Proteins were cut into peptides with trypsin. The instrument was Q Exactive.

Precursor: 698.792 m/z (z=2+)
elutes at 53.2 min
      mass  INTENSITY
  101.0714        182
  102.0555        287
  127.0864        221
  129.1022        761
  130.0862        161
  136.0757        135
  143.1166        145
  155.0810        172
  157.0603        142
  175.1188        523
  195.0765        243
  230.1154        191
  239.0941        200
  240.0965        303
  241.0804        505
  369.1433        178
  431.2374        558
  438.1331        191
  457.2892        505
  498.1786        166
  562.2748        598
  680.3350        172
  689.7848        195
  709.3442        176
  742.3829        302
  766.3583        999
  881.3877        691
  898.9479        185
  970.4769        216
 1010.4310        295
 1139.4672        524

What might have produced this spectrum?
QEEEN(deam)GFMQQR
Conf.: 99%

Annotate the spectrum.
a1 at 101.0714, Imm-E at 102.0555, y1 at 175.1188, a2 at 230.1154, b2-H2O at 240.0965, b2-NH3 at 241.0804, b3-H2O at 369.1433, y3 at 431.2374, b4-H2O at 498.1786, y4 at 562.2748, parent-H2O++ at 689.7848, y5 at 709.3442, y6 at 766.3583, y7 at 881.3877, y8 at 1010.4310, y9 at 1139.4672